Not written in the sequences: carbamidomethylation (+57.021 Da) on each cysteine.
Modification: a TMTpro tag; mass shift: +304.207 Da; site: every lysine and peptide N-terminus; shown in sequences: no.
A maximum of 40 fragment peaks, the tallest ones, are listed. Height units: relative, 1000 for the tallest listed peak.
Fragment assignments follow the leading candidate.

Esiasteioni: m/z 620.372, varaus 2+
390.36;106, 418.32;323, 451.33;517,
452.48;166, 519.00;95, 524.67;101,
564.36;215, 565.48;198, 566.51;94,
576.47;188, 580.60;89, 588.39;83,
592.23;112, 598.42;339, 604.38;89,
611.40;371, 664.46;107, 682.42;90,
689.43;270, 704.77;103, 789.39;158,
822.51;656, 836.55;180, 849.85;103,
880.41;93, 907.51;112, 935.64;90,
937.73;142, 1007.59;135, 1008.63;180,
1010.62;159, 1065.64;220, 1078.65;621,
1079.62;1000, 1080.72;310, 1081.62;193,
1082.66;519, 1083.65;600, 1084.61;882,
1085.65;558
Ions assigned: 390.36 -> a1, 418.32 -> b1, 576.47 -> b3, 611.40 -> parent-H2O 2+, 664.46 -> y6, 689.43 -> b4, 822.51 -> y8, 836.55 -> b5, 937.73 -> b6, 1008.63 -> b7, 1065.64 -> b8
Match: LGTLFTAGR [0.99]
Modified residues: only the fixed ones; Formula: C50[13C]7H95N13[15N]2O15; Explained intensity: 26%; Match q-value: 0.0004; Source protein: Beta/gamma crystallin domain-containing protein 1 (CRYBG1, Q9Y4K1); Protein positions: 122-130; Protein's organism: Homo sapiens; Observed mass: 1238.729 Da; Residues whose order the peaks leave open: G2-T3

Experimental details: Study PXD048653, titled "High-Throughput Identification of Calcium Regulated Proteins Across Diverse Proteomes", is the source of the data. Sample organism: Homo sapiens. Conditions of this sample: strain: HEK293T; material: cell lysate, soluble fraction after heating; treatment: thermal gradient 42-62 °C (PISA); fraction: 3. Digestion was done with trypsin. Instrument = Orbitrap Eclipse; fragmentation = CID. Fragment masses are of low resolution, good to about 0.5 m/z.